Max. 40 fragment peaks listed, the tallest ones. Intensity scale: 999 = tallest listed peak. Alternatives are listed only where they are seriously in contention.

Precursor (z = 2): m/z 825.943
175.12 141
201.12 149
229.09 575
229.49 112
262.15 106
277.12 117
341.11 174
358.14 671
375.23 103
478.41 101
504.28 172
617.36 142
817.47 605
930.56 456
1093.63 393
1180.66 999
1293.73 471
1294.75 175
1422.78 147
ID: NNELSYISLIEISR 99%
Mods: none | Elemental formula: C72H119N19O25 | Intensity explained: 91% | Bond coverage: 11 of 13 | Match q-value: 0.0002
Ions assigned:
175.12	y1
201.12	int. LS
229.09	b2
262.15	y2
341.11	b3-NH3
358.14	b3
375.23	y3
504.28	y4
617.36	y5
817.47	y7
930.56	y8
1093.63	y9
1180.66	y10
1293.73	y11
1422.78	y12

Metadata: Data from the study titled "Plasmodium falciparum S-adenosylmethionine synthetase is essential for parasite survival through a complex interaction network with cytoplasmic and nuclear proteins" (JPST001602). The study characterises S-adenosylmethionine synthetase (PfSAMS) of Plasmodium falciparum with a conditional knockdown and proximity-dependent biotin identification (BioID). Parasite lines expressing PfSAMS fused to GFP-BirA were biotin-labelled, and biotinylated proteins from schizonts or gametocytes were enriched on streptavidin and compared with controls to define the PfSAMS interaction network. Experimental condition: organism: Plasmodium falciparum; strain: NF54; extract: streptavidin pull-down of biotinylated proteins; method: nanoLC-MS/MS Orbitrap Exploris 480 DDA positive mode. The protein sample was treated with trypsin for digestion. Dissociation method: HCD.